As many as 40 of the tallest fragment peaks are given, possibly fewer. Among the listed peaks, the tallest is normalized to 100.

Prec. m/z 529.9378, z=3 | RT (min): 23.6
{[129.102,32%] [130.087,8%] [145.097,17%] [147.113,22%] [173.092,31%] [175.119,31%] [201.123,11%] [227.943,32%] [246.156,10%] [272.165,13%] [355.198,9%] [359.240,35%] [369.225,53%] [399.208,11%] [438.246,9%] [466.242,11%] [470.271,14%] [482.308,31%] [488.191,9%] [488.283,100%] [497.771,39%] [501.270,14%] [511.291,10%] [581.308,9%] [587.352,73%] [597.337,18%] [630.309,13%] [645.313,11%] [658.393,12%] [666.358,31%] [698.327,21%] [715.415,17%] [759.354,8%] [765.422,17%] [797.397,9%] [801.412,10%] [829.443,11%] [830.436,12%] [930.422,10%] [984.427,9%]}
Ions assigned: y1+ +R at 175.119, y2+ +A at 246.156, y3+ +I at 359.240, y4+ +E at 488.283, y5+ +V at 587.352, y6+ +A at 658.393, y7+ +G at 715.415, b5+ at 501.270, b6+ +E at 630.309, b7+ +E at 759.354, b9+ +NG at 930.422, y4-H2O+ at 470.271, b10-NH3+ at 984.427
Candidate peptides:
1) GKSEVEENGAVEIAR (confidence 0.99)
Mods: none
Elemental formula: C65H110N20O26
Theoretical neutral mass: 1586.7900 Da
Mass error: +1.0 ppm
Explained intensity: 41%
Cleavages seen: 10 of 14
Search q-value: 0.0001
Protein's organism: Mus musculus
Stretches of unproven order: G1-V5

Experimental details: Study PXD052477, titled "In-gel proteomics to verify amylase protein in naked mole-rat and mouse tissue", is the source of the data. The study's record names Mus musculus and Heterocephalus glaber. Conditions of this sample: extract: in-gel tryptic digest. Proteolysis: trypsin. Which instrument and fragmentation? Orbitrap Exploris 480 and HCD.